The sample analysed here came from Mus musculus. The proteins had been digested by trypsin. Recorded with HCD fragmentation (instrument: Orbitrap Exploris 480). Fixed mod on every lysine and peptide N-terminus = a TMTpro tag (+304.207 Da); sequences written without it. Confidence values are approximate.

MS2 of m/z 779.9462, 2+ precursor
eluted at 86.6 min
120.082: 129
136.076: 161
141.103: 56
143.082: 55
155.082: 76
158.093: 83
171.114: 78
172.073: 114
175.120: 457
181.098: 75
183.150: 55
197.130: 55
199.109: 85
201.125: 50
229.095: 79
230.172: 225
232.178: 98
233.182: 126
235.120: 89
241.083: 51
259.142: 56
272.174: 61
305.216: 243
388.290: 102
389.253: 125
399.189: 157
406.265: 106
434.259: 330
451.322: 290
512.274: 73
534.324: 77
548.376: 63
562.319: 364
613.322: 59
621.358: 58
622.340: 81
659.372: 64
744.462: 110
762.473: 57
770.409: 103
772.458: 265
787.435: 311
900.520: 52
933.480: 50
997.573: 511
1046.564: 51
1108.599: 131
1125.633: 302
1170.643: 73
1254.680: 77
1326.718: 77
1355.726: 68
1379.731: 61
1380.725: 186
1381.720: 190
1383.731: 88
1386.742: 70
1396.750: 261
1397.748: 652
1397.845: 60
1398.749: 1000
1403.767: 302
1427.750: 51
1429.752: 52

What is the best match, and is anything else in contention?
EQPLPTAEITR, probability 99%

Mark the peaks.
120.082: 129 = ?
136.076: 161 = ?
141.103: 56 = ?
143.082: 55 = ?
155.082: 76 = ?
158.093: 83 = y1-NH3
171.114: 78 = ?
172.073: 114 = ?
175.120: 457 = y1
181.098: 75 = ?
183.150: 55 = ?
197.130: 55 = ?
199.109: 85 = ?
201.125: 50 = ?
229.095: 79 = ?
230.172: 225 = ?
232.178: 98 = ?
233.182: 126 = ?
235.120: 89 = ?
241.083: 51 = ?
259.142: 56 = y2-NH3
272.174: 61 = ?
305.216: 243 = intact tag
388.290: 102 = ?
389.253: 125 = y3
399.189: 157 = int(PTAE)
406.265: 106 = a1
434.259: 330 = b1
451.322: 290 = ?
512.274: 73 = int(PTAEI)
534.324: 77 = a2
548.376: 63 = ?
562.319: 364 = b2
613.322: 59 = int(PTAEIT)
621.358: 58 = ?
622.340: 81 = ?
659.372: 64 = b3
744.462: 110 = a4
762.473: 57 = ?
770.409: 103 = y7-NH3
772.458: 265 = b4
787.435: 311 = y7
900.520: 52 = y8
933.480: 50 = ?
997.573: 511 = y9
1046.564: 51 = ?
1108.599: 131 = y10-NH3
1125.633: 302 = y10
1170.643: 73 = b8
1254.680: 77 = ?
1326.718: 77 = ?
1355.726: 68 = ?
1379.731: 61 = ?
1380.725: 186 = ?
1381.720: 190 = ?
1383.731: 88 = ?
1386.742: 70 = ?
1396.750: 261 = ?
1397.748: 652 = ?
1397.845: 60 = ?
1398.749: 1000 = ?
1403.767: 302 = ?
1427.750: 51 = ?
1429.752: 52 = ?

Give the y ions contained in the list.
y1, y3, y7, y8, y9 and y10.

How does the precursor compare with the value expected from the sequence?
Referenced to the computed m/z of 779.9416, the error is +5.9 ppm.

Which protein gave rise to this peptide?
Zinc finger protein 777 (Zfp777, B9EKF4), residues 218 to 228.

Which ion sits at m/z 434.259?
m/z 434.259 = b1; the first residue (E), charge 1+.